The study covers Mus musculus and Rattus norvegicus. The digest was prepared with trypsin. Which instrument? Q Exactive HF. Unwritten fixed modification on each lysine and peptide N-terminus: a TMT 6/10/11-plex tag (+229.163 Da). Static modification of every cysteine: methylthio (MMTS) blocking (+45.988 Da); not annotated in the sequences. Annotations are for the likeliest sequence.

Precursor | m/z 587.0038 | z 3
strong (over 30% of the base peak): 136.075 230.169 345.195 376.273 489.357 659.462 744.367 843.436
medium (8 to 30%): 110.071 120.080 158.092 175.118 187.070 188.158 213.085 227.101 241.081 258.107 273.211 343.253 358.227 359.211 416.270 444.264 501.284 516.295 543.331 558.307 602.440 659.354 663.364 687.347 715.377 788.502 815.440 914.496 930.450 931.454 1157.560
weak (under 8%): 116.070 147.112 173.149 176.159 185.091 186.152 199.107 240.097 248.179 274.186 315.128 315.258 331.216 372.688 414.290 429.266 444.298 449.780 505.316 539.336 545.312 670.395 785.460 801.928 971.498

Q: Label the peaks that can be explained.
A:
376.273  y1
489.357  y2
602.440  y3
659.462  y4
788.502  y5
345.195  b1
444.264  b2
501.284  b3
558.307  b4
687.347  b5
744.367  b6
843.436  b7
971.498  b8
1157.560  b10
416.270  a2
659.354  a5
815.440  a7
187.070  internal GE
258.107  internal QQ(deam)
315.128  internal QQ(deam)G
230.169  whole tag

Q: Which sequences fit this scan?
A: DVGGEGVQQ(deam)GLLK
Estimated confidence: 0.98

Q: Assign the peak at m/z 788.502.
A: Peak at m/z 788.502, assigned y5: the last 5 residues (QGLLK), charge 1+.

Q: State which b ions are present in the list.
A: b1, b2, b3, b4, b5, b6, b7, b8 and b10.

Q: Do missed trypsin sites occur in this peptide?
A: No missed cleavages.

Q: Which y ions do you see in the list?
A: y1, y2, y3, y4 and y5.